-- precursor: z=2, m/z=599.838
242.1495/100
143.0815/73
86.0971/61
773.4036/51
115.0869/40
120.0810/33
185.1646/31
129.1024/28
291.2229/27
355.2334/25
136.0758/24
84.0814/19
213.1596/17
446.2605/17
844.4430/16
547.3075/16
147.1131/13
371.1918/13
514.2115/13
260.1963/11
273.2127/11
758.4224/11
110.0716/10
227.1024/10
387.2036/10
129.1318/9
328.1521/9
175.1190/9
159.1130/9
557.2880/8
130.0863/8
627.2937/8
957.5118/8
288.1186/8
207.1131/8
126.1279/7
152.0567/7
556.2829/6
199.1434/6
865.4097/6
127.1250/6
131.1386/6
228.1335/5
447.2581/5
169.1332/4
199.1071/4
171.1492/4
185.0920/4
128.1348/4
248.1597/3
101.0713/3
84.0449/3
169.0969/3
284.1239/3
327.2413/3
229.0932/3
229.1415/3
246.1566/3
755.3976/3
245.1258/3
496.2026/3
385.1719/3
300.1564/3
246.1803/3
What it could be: {"(carb)-VVLAPETGELK": "confident"}
PTMs: carbamylation on the N-terminus
Elemental formula: C53H91N13O18
Theoretical neutral mass: 1197.6605 Da
Share of listed intensity explained: 69%
Protein's organism: Homo sapiens
Precursor neutral mass: 1197.661 Da
Stretches of unproven order: P5-E6, G8-E9
Marked peaks: 242.1495 [b2], 143.0815 [b1], 86.0971 [Imm-L/I], 773.4036 [y7], 115.0869 [a1], 185.1646 [int(VL-CO)], 129.1024 [y1-H2O], 355.2334 [b3], 84.0814 [Imm-K-NH3], 213.1596 [int(VL)], 446.2605 [y4], 844.4430 [y8], 547.3075 [y5], 147.1131 [y1], 514.2115 [int(PETGE)], 260.1963 [y2], 227.1024 [int(PE)], 387.2036 [y7++], 328.1521 [int(PET)], 130.0863 [y1-NH3], 627.2937 [int(PETGEL)], 288.1186 [int(ETG)], 199.1071 [int(PE-CO)], 84.0449 [Imm-E-H2O], 169.0969 [int(AP)], 327.2413 [a3], 755.3976 [y7-H2O], 385.1719 [int(PETG)], 300.1564 [int(GEL)]

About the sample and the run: The sample originates from Homo sapiens. Protease for the digest: trypsin. Fragmentation technique: HCD.